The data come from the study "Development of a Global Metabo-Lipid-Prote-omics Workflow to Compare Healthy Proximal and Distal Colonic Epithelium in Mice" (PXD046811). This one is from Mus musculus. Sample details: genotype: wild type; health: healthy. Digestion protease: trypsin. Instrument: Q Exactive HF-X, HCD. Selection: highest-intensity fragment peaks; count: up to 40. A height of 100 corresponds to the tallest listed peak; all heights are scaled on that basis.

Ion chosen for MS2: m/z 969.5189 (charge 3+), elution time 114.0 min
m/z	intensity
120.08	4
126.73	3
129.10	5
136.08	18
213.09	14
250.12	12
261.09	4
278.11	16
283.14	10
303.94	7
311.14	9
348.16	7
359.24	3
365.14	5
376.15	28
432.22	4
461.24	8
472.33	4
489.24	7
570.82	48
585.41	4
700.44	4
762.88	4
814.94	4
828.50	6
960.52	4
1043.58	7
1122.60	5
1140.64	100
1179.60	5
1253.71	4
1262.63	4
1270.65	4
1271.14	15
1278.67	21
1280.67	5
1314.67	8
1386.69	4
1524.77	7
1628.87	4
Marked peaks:
120.08: imm(F)
136.08: imm(Y)
213.09: internal PD
283.14: a2
311.14: b2
359.24: y3
376.15: internal PDY
461.24: internal YIPS
472.33: y4
489.24: internal PDYI
570.82: y10 2+
585.41: y5
700.44: y6
814.94: y14 2+
828.50: y7
1043.58: y9
1140.64: y10
1179.60: b10
1278.67: b11
1628.87: y14
Top hit: YFLDNLDKLGVPDYIPSQQDILLAR (99%)
Modified residues: none
Chemical formula: C134H208N32O40
Error: +4.2 ppm
Intensity explained: 71%
Bond coverage: 10 of 24
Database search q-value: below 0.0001
Residues the ladder does not order: Y1-F2, L3-G10, P12-I15, S17-Q18, L23-R25